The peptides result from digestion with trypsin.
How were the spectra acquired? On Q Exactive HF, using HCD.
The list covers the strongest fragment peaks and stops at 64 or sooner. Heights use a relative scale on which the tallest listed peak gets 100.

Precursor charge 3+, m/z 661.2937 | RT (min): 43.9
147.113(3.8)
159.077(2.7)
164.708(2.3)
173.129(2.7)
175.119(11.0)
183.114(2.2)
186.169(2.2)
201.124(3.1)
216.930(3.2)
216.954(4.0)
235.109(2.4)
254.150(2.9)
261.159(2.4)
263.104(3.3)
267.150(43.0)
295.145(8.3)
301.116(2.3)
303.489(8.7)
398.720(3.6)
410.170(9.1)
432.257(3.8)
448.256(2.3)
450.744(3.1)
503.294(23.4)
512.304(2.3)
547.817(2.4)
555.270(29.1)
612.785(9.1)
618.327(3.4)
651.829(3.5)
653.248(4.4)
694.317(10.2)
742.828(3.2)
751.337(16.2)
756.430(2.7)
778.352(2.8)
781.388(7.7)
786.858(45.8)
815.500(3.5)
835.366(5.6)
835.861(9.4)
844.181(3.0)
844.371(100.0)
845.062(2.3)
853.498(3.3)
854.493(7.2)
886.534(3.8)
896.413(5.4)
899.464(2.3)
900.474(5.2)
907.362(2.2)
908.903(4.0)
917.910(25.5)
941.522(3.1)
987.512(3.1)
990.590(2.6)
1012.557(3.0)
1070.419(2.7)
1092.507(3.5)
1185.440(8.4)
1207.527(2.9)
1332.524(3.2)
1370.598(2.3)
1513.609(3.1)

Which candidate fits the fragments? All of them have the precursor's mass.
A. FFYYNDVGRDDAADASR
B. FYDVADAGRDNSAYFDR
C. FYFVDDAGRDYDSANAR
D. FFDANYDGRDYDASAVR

It is D, FFDANYDGRDYDASAVR. The b and y ions that match come to 4 for A, 2 for B, 2 for C and 15 for D.

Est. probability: 99%
Interpreted peaks: y1 (175.119), y4 (432.257), y5 (503.294), y6 (618.327), y7 (781.388), y8 (896.413), y10 2+ (555.270), y11 2+ (612.785), y12 2+ (694.317), y13 2+ (751.337), y14 2+ (786.858), y15 2+ (844.371), y16 2+ (917.910), b2 (295.145), b3 (410.170), y10-NH3 (1092.507), y11-NH3 (1207.527), y12-NH3 (1370.598), y13-NH3 2+ (742.828), y15-H2O 2+ (835.366), y15-NH3 2+ (835.861), y16-H2O 2+ (908.903), a2 (267.150), internal AS (159.077), internal FD-CO (235.109), internal FD (263.104), internal DAN (301.116)